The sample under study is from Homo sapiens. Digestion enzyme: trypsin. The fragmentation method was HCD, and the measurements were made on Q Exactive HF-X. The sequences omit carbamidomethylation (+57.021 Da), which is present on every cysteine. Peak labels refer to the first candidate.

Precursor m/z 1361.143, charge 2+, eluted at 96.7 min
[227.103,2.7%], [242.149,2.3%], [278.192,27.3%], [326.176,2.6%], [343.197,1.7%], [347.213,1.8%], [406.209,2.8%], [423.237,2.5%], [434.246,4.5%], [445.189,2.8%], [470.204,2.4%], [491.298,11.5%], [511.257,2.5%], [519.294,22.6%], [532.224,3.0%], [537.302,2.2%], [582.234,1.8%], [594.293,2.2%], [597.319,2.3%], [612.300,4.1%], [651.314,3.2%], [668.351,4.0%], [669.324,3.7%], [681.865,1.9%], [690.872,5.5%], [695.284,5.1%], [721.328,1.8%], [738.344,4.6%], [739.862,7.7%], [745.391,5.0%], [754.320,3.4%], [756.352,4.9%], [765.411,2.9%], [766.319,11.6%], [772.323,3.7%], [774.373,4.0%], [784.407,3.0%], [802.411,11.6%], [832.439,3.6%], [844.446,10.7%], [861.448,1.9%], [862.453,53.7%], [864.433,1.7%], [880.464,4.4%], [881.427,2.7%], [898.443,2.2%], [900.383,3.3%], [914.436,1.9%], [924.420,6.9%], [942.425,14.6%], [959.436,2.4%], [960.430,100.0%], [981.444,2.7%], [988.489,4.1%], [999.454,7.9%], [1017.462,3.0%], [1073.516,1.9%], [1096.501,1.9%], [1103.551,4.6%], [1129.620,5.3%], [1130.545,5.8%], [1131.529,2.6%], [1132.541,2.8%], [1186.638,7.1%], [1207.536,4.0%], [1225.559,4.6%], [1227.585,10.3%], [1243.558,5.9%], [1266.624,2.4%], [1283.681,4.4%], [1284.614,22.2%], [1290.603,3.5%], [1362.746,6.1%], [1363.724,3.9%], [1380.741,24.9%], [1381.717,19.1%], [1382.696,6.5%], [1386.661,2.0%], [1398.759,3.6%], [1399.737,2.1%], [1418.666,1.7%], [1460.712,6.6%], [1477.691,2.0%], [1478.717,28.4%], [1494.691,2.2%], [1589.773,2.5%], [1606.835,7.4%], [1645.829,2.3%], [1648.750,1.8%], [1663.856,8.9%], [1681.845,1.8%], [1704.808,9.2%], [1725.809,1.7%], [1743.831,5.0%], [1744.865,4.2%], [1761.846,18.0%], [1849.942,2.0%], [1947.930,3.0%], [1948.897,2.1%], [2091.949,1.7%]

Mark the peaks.
227.103 (int(PE)), 242.149 (int(IQ)), 278.192 (y2), 326.176 (b3-H2O), 343.197 (int(TIQ)), 347.213 (y3-H3PO4), 406.209 (int(PPGPG)), 434.246 (y4-H3PO4), 445.189 (y3), 470.204 (int(WGPE)), 511.257 (b5-H2O), 519.294 (int(PPGPGI)), 532.224 (y4), 597.319 (y5-H3PO4), 612.300 (b6-H2O), 668.351 (y6-H3PO4), 669.324 (b7-H2O), 690.872 (y14-H3PO4(2+)), 695.284 (y5), 739.862 (y14(2+)), 756.352 (b8-H2O), 765.411 (y7-H3PO4), 766.319 (y6), 774.373 (b8), 832.439 (y17-H3PO4(2+)), 862.453 (y8-H3PO4), 881.427 (y17(2+)), 942.425 (b9-H2O), 960.430 (b9), 999.454 (b10-H2O), 1017.462 (b10), 1073.516 (y9), 1096.501 (b11-H2O), 1129.620 (y11-H3PO4), 1130.545 (y10), 1186.638 (y12-H3PO4), 1225.559 (b12-H2O), 1227.585 (y11), 1243.558 (b12), 1283.681 (y13-H3PO4), 1284.614 (y12), 1380.741 (y14-H3PO4), 1460.712 (y14-H2O), 1478.717 (y14), 1494.691 (b15), 1589.773 (y15-H2O), 1606.835 (y16-H3PO4), 1648.750 (b17), 1663.856 (y17-H3PO4), 1704.808 (y16), 1743.831 (b18-H2O), 1761.846 (b18), 1849.942 (y18-H3PO4), 1947.930 (y18), 2091.949 (y20)

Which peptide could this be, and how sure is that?
ETIQGTGSWGPEPPGPGIPPAYSS[Phospho]PR[Label:13C(6)], 0.99

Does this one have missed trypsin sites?
It has none.